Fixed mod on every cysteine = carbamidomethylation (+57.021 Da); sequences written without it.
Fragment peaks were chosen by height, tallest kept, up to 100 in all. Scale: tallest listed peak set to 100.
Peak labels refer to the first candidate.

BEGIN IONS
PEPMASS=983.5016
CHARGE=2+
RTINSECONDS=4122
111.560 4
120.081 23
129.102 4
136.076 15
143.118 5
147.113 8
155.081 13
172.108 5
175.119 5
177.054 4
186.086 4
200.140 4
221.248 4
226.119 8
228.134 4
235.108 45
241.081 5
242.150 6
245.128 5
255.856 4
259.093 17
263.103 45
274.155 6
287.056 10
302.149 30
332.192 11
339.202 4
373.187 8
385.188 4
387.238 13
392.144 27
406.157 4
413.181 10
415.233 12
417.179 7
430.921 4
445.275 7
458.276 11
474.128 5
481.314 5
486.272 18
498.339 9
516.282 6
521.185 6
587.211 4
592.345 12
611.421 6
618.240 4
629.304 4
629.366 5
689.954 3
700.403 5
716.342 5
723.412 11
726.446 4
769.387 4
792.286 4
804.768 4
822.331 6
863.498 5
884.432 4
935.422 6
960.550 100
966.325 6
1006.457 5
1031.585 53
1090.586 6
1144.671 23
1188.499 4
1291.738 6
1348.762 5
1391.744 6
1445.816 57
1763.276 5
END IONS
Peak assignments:
147.113 y1
332.192 y4
445.275 y5
592.345 y6
863.498 y9
960.550 y10
1031.585 y11
1144.671 y12
1291.738 y13
1348.762 y14
1445.816 y15
723.412 y15²⁺
263.103 b2
392.144 b3
521.185 b4
618.240 b5
822.331 b7
935.422 b8
1006.457 b9
129.102 y1-H2O
200.140 y2-H2O
235.108 a2
155.081 internal PG
186.086 internal GGA
228.134 internal LGG
241.081 internal EE-H2O
259.093 internal EE
302.149 internal PGF
415.233 internal PGFL
486.272 internal PGFLA
516.282 internal PTGLF
629.366 internal PTGLFL
120.081 Imm-F
Top hit: DFEEPGFLAPTGLFLGGAK
Confidence: firm, 99%
Other possibilities: none found
Molecular formula: C93H136N20O27; Calculated monoisotopic mass: 1964.9884 Da; Mass error: +0.1 ppm; Matched intensity: 71%; Bonds covered: 13 of 18

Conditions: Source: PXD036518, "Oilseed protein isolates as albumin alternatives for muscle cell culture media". Sample conditions: organism: Brassica napus; material: rapeseed protein isolate; extract: alkaline extraction, acid precipitation, soluble at pH 7.2, ultrafiltration 3 kDa. The enzyme used for digestion was trypsin. The spectra come from Orbitrap Exploris 480, and fragmentation was by HCD.